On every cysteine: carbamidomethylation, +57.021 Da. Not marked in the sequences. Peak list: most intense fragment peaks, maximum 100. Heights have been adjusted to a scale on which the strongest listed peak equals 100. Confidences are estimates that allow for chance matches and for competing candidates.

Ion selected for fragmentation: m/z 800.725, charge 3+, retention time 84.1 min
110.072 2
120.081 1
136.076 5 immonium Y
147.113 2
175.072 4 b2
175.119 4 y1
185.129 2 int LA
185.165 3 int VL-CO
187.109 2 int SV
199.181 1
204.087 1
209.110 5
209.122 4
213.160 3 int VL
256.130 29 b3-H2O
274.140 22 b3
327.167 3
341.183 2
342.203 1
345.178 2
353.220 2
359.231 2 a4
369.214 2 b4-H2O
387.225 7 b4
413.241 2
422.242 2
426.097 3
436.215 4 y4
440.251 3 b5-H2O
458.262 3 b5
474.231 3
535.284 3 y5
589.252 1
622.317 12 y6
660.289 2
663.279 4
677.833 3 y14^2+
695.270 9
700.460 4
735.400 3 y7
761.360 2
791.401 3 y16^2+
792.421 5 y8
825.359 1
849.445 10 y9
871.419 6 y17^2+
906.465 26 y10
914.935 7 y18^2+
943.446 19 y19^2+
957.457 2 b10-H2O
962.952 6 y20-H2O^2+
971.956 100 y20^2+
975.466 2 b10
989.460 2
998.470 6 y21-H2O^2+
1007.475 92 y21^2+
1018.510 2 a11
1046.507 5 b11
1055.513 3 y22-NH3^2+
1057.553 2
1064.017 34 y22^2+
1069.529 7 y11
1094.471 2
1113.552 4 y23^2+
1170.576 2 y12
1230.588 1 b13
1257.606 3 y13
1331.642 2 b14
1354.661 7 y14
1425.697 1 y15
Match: SSVLAGGSCRAPSTYGGGLSVSSSR (prob. 99%)
Modified residues: only the fixed ones
Formula: C97H162N32O37S
Calculated mass: 2399.1499 Da
Matched intensity: 88%
Protein match: Keratin, type I cytoskeletal 14 (KRT14, P02533)
Observed mass: 2399.153 Da

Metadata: The sample comes from Homo sapiens. Experimental condition: material: stimulated saliva; extract: LysC and trypsin digest; method: nano-LC C18 reversed phase, Q Exactive HF, top12 DDA HCD. Tandem mass spectra were obtained by HCD.